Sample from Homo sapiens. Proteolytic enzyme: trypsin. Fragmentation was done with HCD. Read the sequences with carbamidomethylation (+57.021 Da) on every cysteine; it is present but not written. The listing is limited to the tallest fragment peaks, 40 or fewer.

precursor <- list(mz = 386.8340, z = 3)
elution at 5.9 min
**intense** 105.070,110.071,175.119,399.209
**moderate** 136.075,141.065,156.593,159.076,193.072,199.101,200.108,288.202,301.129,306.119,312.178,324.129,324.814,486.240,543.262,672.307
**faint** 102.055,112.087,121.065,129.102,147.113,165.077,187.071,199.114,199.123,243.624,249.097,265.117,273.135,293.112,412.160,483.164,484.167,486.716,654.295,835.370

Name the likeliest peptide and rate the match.
GQ(+0.98)HYEGSSHR
Match confidence: 0.99
Next best: none found

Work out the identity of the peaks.
110.071 → immonium H
175.119 → y1
399.209 → y3
136.075 → immonium Y
543.262 → y5
324.814 → y8+++
312.178 → y2
486.240 → y4
672.307 → y6
156.593 → y2++
301.129 → int HY
200.108 → y3++
324.129 → b3
159.076 → a2
306.119 → b3-H2O
265.117 → int YE-CO
654.295 → y6-H2O
102.055 → immonium E
243.624 → y4++
112.087 → immonium R-NH3
273.135 → int HY-CO
486.716 → y8++
187.071 → b2
835.370 → y7
293.112 → int YE